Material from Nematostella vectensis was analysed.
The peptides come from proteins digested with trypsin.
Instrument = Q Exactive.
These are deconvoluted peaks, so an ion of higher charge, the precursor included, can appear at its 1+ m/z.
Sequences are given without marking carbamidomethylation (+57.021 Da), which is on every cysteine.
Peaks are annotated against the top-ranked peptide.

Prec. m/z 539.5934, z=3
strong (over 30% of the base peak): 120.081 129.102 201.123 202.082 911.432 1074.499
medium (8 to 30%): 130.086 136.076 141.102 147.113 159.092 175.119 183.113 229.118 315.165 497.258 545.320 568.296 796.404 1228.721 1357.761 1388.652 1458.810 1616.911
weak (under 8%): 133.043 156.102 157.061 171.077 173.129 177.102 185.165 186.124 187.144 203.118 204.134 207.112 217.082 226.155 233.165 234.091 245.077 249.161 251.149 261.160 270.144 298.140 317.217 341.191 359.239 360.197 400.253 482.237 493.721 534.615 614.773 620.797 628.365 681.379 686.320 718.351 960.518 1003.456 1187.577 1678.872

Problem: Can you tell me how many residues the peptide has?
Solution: It has 14 residues.

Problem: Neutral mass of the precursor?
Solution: 1615.758 Da, the result of (m/z minus 1.00728) times 3.

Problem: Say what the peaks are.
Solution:
mz,ion
201.12,a2
1074.50,y9
911.43,y8
202.08,int SN
568.30,y5
136.08,immonium Y
229.12,b2
497.26,y4
796.40,y7
175.12,y1
315.17,int ISN
1388.65,y12
1187.58,y10
360.20,y3
681.38,y6
341.19,y6 2+
298.14,b3-H2O
686.32,b12 2+

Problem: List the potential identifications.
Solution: DISNLYDDIAHNAR (99%)